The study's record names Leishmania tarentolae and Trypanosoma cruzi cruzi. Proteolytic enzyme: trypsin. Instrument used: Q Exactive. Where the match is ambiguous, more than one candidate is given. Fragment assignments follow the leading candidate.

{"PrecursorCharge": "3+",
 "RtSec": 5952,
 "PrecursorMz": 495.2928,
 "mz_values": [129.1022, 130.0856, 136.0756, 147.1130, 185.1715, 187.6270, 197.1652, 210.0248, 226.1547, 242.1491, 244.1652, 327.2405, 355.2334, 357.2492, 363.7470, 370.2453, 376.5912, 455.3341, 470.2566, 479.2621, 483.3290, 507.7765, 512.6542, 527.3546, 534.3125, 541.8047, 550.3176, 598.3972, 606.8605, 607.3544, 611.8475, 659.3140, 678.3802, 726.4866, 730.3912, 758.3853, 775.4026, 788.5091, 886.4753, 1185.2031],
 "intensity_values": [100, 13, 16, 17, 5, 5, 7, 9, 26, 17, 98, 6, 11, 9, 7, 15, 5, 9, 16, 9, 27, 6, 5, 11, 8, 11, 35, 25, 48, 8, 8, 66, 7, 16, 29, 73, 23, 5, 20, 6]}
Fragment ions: {"147.1130": "y(1) +K", "244.1652": "y(2) +P", "357.2492": "y(3) +L", "527.3546": "y(5) +GL", "598.3972": "y(6) +A", "726.4866": "y(7) +K", "363.7470": "y(7) 2+", "659.3140": "b(5)", "758.3853": "b(6) +V", "886.4753": "b(7) +K", "479.2621": "b(8) 2+ +A", "507.7765": "b(9) 2+ +G", "129.1022": "y(1)-H2O", "130.0856": "y(1)-NH3", "226.1547": "y(2)-H2O", "355.2334": "y(7)-NH3 2+", "470.2566": "b(8)-H2O 2+", "611.8475": "b(11)-H2O 2+", "730.3912": "a(6)", "242.1491": "internal AGL", "370.2453": "internal KAGL", "136.0756": "immonium Y"}
Leading candidate: [Gln->pyro-Glu]-QRLDYVKAGLLPK
Assignment confidence: 99%
Could also be: -
Elemental formula: C69H114N18O18; Theoretical neutral mass: 1482.8558 Da; Bonds covered: 8 of 12; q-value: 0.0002; Observed mass: 1482.857 Da